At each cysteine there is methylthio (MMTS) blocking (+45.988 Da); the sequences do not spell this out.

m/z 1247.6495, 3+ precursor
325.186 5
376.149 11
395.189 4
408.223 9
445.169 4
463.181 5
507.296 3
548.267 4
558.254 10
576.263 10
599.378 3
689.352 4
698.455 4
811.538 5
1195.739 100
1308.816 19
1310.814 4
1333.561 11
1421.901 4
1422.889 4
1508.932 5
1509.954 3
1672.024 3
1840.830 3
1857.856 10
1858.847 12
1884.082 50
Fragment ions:
698.455 → y6
811.538 → y7
1195.739 → y11
1308.816 → y12
1421.901 → y13
1508.932 → y14
1884.082 → y17
1333.561 → b13
1857.856 → b18
1840.830 → b18-NH3
325.186 → internal PNI
376.149 → internal PDY
463.181 → internal PDYS
576.263 → internal PDYSI
689.352 → internal PDYSII
1858.847 → b18 iso1
First choice: VDSNSDNNSSNKAPNITVPDYSIIPTSVLVTLLPR (0.90)
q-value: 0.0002
Protein: Transcriptional activator of sulfur metabolism MET4 (MET4, P32389)
Stretches of unproven order: V1-A13, P14-V18, P19-Y21, P25-V28, V30-R35

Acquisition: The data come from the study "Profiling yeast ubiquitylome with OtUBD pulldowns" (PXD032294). Species: Saccharomyces cerevisiae. Recorded for this sample: material: whole cell lysate, affinity pulldown eluate; medium: YPD; time: mid-exponential phase. Proteolysis: trypsin. Acquisition was done on Q Exactive.